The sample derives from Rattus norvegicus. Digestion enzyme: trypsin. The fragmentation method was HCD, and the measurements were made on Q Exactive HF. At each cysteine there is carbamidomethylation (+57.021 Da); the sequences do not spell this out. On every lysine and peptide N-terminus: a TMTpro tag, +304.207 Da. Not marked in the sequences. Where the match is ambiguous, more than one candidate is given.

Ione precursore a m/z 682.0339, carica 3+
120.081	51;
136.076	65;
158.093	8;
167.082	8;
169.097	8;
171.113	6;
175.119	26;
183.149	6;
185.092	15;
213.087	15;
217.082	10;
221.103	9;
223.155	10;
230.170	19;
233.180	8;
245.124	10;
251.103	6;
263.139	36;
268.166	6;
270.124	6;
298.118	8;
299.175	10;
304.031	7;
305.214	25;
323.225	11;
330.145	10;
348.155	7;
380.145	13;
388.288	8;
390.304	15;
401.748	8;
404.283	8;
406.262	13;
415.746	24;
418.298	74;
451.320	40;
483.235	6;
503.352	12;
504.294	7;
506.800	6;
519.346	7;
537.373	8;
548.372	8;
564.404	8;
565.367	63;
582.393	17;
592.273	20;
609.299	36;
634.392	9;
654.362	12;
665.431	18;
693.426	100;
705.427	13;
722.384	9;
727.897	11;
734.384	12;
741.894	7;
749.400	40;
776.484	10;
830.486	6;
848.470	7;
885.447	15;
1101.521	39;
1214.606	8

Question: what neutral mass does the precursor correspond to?
Take the m/z, subtract 1.00728, multiply what remains by 3, and you get 2043.080 Da.

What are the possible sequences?
LFQHISEYLPSYSR (confident)

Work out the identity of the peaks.
b3	693.426
b1	418.298
imm. Y	136.076
b2	565.367
imm. F	120.081
y9	1101.521
y5	609.299
y1	175.119
tag ion	305.214
b4++	415.746
y5-NH3	592.273
a3	665.431
y7	885.447
a1	390.304
int. PS	185.092
int. SEY	380.145
y2-NH3	245.124
int. SE	217.082
int. PSY-H2O	330.145
y6	722.384
y1-NH3	158.093
a2	537.373
int. PS-H2O	167.082
y10	1214.606
int. PSY	348.155
int. SY	251.103
b4	830.486
b6-H2O++	506.800

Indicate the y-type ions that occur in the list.
y1, y5, y6, y7, y9 and y10.

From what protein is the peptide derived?
Long-chain fatty acid transport protein 2 (Slc27a2, P97524), residues 542 to 555 (other genes whose proteins hold it: 1).

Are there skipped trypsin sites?
None were missed.